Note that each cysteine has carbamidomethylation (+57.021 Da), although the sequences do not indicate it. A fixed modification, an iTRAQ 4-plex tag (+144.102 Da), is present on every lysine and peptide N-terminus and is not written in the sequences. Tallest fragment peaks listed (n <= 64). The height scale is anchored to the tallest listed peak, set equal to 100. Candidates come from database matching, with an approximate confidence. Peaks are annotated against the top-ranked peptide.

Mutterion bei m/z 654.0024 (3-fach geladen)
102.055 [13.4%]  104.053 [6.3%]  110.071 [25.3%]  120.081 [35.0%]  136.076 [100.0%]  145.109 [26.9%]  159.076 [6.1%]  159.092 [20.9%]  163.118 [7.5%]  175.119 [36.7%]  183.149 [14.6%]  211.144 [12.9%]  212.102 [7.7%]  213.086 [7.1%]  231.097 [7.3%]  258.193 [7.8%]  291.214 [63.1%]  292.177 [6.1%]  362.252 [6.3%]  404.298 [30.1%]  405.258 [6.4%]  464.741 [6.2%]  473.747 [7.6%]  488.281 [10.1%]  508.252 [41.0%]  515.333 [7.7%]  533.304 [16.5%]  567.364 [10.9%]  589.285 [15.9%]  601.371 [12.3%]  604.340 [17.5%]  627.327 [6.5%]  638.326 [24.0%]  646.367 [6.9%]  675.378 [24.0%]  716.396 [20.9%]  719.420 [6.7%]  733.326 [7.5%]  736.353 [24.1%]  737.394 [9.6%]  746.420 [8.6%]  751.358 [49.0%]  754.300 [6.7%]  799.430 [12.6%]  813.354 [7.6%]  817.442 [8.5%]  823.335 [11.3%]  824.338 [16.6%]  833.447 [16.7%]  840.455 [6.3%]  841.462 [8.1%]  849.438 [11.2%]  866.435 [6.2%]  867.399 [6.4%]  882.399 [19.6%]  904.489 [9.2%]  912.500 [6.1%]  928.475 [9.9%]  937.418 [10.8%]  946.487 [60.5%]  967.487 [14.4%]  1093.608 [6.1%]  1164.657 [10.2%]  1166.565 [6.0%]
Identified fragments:
- y1 +K, 291.21
- y2 +L, 404.30
- y3 +Y, 567.36
- y6 +GSE, 840.46
- b5, 823.34
- E immonium, 102.06
- Y immonium, 136.08
- W immonium, 159.09
- cleaved tag, 145.11
Top hit: WTCCALLAGSEYLK
Confidence: 90%
Mass error: +0.8 ppm; Share of listed intensity explained: 27%; Bond coverage: 5 of 13; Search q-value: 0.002; From protein: Eukaryotic translation initiation factor 3 subunit D (Eif3d, O70194); Residues: 435-448; Precursor neutral mass: 1958.985 Da; Residues whose order the peaks leave open: W1-A5, L6-A8, G9-E11

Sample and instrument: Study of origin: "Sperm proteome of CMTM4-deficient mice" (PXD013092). Sample source (organism): Mus musculus. Conditions of this sample: material: sperm; itraq mix: Cmtm4 knockout and wild type. Digested with trypsin. MS/MS acquired on Q Exactive.